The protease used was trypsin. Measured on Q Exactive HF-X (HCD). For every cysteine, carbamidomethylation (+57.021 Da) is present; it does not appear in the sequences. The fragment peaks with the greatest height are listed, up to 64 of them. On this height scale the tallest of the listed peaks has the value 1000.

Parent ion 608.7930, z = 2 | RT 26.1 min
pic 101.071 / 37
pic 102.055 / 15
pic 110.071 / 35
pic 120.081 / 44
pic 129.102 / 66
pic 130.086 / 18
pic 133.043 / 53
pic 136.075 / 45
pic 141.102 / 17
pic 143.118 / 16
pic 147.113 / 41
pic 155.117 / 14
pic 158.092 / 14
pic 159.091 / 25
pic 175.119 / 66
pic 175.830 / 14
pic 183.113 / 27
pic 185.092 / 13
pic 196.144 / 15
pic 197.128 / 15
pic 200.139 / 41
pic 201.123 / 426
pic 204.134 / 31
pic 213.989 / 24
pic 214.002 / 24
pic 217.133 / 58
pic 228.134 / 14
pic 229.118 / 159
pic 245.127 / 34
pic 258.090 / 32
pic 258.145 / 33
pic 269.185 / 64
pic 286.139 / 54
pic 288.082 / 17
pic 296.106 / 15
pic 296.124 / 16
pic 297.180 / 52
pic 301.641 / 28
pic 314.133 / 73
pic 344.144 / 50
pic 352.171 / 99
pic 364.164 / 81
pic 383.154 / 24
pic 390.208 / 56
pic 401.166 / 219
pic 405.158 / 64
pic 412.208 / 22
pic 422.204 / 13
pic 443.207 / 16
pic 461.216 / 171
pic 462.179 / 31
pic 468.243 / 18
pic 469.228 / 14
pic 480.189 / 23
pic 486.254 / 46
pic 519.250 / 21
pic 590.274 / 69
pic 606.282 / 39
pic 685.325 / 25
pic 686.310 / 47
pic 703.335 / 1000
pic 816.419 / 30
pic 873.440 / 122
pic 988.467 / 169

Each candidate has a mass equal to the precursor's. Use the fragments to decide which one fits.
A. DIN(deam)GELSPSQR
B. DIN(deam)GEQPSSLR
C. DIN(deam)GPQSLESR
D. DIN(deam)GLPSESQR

Chosen: D (DIN(deam)GLPSESQR). Counting the matched b and y ions gives 8 for A, 7 for B, 7 for C and 12 for D.

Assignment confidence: confident
Marked peaks:
101.071 → imm. Q
102.055 → imm. E
158.092 → y1-NH3
175.119 → y1
185.092 → internal PS
201.123 → a2
229.118 → b2
286.139 → internal IN(deam)G
296.124 → internal PSE-H2O
314.133 → internal PSE
344.144 → b3
352.171 → y6++
383.154 → b4-H2O
390.208 → y3
401.166 → b4
519.250 → y4
606.282 → y5
685.325 → y6-H2O
686.310 → y6-NH3
703.335 → y6
816.419 → y7
873.440 → y8
988.467 → y9